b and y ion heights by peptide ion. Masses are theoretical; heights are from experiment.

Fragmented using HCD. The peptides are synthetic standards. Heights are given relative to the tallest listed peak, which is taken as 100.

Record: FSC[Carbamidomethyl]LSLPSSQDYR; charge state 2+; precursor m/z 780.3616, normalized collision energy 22
pic 175.119 intensité 1 (y1)
pic 235.108 intensité 1 (b2)
pic 338.182 intensité 3 (y2)
pic 395.138 intensité 8 (b3)
pic 508.222 intensité 8 (b4)
pic 581.268 intensité 1 (y4)
pic 595.254 intensité 6 (b5)
pic 663.311 intensité 9 (y11++)
pic 708.339 intensité 19 (b6)
pic 755.332 intensité 3 (y6)
pic 852.385 intensité 100 (y7)
pic 965.469 intensité 15 (y8)
pic 1052.501 intensité 26 (y9)
pic 1165.585 intensité 6 (y10)
pic 1222.541 intensité 1 (b11)

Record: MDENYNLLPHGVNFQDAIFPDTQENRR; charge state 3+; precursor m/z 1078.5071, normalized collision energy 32
pic 175.119 intensité 7 (y1)
pic 247.075 intensité 6 (b2)
pic 376.117 intensité 5 (b3)
pic 402.210 intensité 14 (y6++)
pic 445.263 intensité 2 (y3)
pic 490.160 intensité 5 (b4)
pic 508.249 intensité 14 (y8++)
pic 581.784 intensité 7 (y9++)
pic 653.224 intensité 6 (b5)
pic 673.844 intensité 14 (y11++)
pic 731.358 intensité 2 (y12++)
pic 767.266 intensité 3 (b6)
pic 803.412 intensité 12 (y6)
pic 880.351 intensité 7 (b7)
pic 925.943 intensité 4 (y15++)
pic 975.477 intensité 2 (y16++)
pic 1003.988 intensité 14 (y17++)
pic 1015.492 intensité 4 (y8)
pic 1072.517 intensité 8 (y18++)
pic 1121.043 intensité 100 (y19++)
pic 1177.585 intensité 20 (y20++)
pic 1234.127 intensité 10 (y21++)
pic 1291.149 intensité 11 (y22++)
pic 1346.681 intensité 7 (y11)
pic 1372.681 intensité 4 (y23++)
pic 1429.702 intensité 2 (y24++)

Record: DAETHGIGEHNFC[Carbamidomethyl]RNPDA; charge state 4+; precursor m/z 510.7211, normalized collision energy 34
pic 187.071 intensité 100 (b2)
pic 205.082 intensité 6 (y2)
pic 302.135 intensité 41 (y3)
pic 306.125 intensité 7 (b6++)
pic 316.114 intensité 11 (b3)
pic 416.178 intensité 6 (y4)
pic 541.908 intensité 39 (y14+++)
pic 542.236 intensité 38 (b14+++)
pic 565.743 intensité 21 (y9++)
pic 572.279 intensité 12 (y5)
pic 575.590 intensité 29 (y15+++)
pic 612.601 intensité 56 (b16+++)
pic 618.604 intensité 24 (y16+++)
pic 642.283 intensité 10 (y17+++)
pic 658.775 intensité 21 (y11++)
pic 715.318 intensité 11 (y12++)
pic 724.326 intensité 7 (b7)
pic 732.309 intensité 33 (y6)
pic 743.828 intensité 52 (y13++)
pic 812.358 intensité 12 (y14++)
pic 812.850 intensité 15 (b14++)
pic 879.378 intensité 25 (y7)
pic 993.421 intensité 19 (y8)

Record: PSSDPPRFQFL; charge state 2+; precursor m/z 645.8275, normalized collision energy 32
pic 132.102 intensité 2 (y1)
pic 185.092 intensité 14 (b2)
pic 272.124 intensité 3 (b3)
pic 279.170 intensité 3 (y2)
pic 387.151 intensité 32 (b4)
pic 452.756 intensité 8 (y7++)
pic 484.204 intensité 1 (b5)
pic 506.746 intensité 4 (b9++)
pic 710.398 intensité 1 (y5)
pic 737.358 intensité 1 (b7)
pic 807.451 intensité 7 (y6)
pic 884.426 intensité 1 (b8)
pic 904.504 intensité 100 (y7)
pic 1012.485 intensité 3 (b9)
pic 1019.531 intensité 3 (y8)
pic 1106.563 intensité 8 (y9)
pic 1193.595 intensité 14 (y10)

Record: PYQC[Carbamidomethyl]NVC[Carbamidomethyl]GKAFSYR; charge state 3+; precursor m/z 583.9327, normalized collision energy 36
pic 175.119 intensité 27 (y1)
pic 261.123 intensité 28 (b2)
pic 338.182 intensité 10 (y2)
pic 386.211 intensité 3 (y6++)
pic 389.182 intensité 22 (b3)
pic 414.722 intensité 4 (y7++)
pic 425.214 intensité 28 (y3)
pic 494.737 intensité 22 (y8++)
pic 544.271 intensité 7 (y9++)
pic 572.283 intensité 54 (y4)
pic 601.293 intensité 8 (y10++)
pic 643.320 intensité 98 (y5)
pic 663.255 intensité 12 (b5)
pic 681.308 intensité 26 (y11++)
pic 745.337 intensité 9 (y12++)
pic 762.324 intensité 9 (b6)
pic 771.415 intensité 18 (y6)
pic 826.869 intensité 14 (y13++)
pic 828.436 intensité 77 (y7)
pic 988.467 intensité 100 (y8)
pic 1087.535 intensité 22 (y9)
pic 1201.578 intensité 24 (y10)
pic 1361.609 intensité 15 (y11)

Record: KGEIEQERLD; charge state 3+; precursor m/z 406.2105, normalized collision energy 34
pic 134.045 intensité 97 (y1)
pic 186.124 intensité 22 (b2)
pic 247.129 intensité 7 (y2)
pic 279.150 intensité 5 (b5++)
pic 315.166 intensité 77 (b3)
pic 330.669 intensité 2 (y5++)
pic 343.179 intensité 16 (b6++)
pic 395.190 intensité 3 (y6++)
pic 403.230 intensité 56 (y3)
pic 428.250 intensité 100 (b4)
pic 485.751 intensité 11 (b8++)
pic 532.273 intensité 100 (y4)
pic 557.293 intensité 22 (b5)
pic 660.331 intensité 66 (y5)
pic 685.352 intensité 3 (b6)
pic 789.374 intensité 5 (y6)

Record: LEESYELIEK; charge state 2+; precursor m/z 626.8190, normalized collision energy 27
pic 147.113 intensité 6 (y1)
pic 243.134 intensité 77 (b2)
pic 276.155 intensité 11 (y2)
pic 372.177 intensité 10 (b3)
pic 389.239 intensité 10 (y3)
pic 397.718 intensité 2 (y6++)
pic 441.234 intensité 1 (y7++)
pic 459.209 intensité 2 (b4)
pic 502.324 intensité 11 (y4)
pic 505.756 intensité 1 (y8++)
pic 570.277 intensité 2 (y9++)
pic 622.272 intensité 6 (b5)
pic 631.366 intensité 13 (y5)
pic 751.314 intensité 2 (b6)
pic 794.429 intensité 16 (y6)
pic 864.399 intensité 3 (b7)
pic 881.461 intensité 40 (y7)
pic 977.483 intensité 1 (b8)
pic 1010.504 intensité 100 (y8)
pic 1139.547 intensité 26 (y9)

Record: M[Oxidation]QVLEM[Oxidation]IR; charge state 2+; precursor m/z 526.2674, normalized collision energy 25
pic 175.119 intensité 8 (y1)
pic 276.101 intensité 63 (b2)
pic 288.203 intensité 5 (y2)
pic 339.186 intensité 2 (y5++)
pic 375.170 intensité 51 (b3)
pic 388.720 intensité 1 (y6++)
pic 435.238 intensité 14 (y3)
pic 452.750 intensité 2 (y7++)
pic 488.254 intensité 8 (b4)
pic 564.281 intensité 39 (y4)
pic 617.296 intensité 3 (b5)
pic 677.365 intensité 100 (y5)
pic 764.332 intensité 2 (b6)
pic 776.433 intensité 80 (y6)
pic 877.416 intensité 2 (b7)
pic 904.492 intensité 9 (y7)

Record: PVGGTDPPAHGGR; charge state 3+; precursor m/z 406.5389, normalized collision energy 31
pic 175.119 intensité 5 (y1)
pic 197.128 intensité 11 (b2)
pic 213.614 intensité 9 (y4++)
pic 249.133 intensité 2 (y5++)
pic 254.150 intensité 3 (b3)
pic 289.162 intensité 6 (y3)
pic 297.659 intensité 27 (y6++)
pic 346.185 intensité 100 (y7++)
pic 403.699 intensité 4 (y8++)
pic 426.221 intensité 11 (y4)
pic 497.258 intensité 13 (y5)
pic 511.244 intensité 6 (y11++)
pic 527.246 intensité 16 (b6)
pic 594.311 intensité 33 (y6)
pic 691.363 intensité 31 (y7)

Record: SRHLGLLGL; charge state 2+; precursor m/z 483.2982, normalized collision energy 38
pic 132.102 intensité 29 (y1)
pic 189.123 intensité 35 (y2)
pic 244.140 intensité 12 (b2)
pic 247.645 intensité 7 (b4++)
pic 276.156 intensité 60 (b5++)
pic 302.207 intensité 5 (y3)
pic 332.698 intensité 20 (b6++)
pic 381.199 intensité 28 (b3)
pic 389.240 intensité 3 (b7++)
pic 417.751 intensité 2 (b8++)
pic 494.283 intensité 11 (b4)
pic 551.305 intensité 100 (b5)
pic 664.389 intensité 89 (b6)
pic 777.473 intensité 9 (b7)
pic 834.494 intensité 9 (b8)

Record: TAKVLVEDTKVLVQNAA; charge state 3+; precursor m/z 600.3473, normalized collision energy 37
pic 161.092 intensité 49 (y2)
pic 173.092 intensité 27 (b2)
pic 275.135 intensité 8 (y3)
pic 301.187 intensité 38 (b3)
pic 400.255 intensité 100 (b4)
pic 513.340 intensité 93 (b5)
pic 543.314 intensité 8 (b10++)
pic 592.848 intensité 43 (b11++)
pic 612.408 intensité 80 (b6)
pic 649.390 intensité 38 (b12++)
pic 698.924 intensité 12 (b13++)
pic 741.451 intensité 23 (b7)
pic 856.477 intensité 21 (b8)
pic 957.525 intensité 22 (b9)
pic 1085.620 intensité 18 (b10)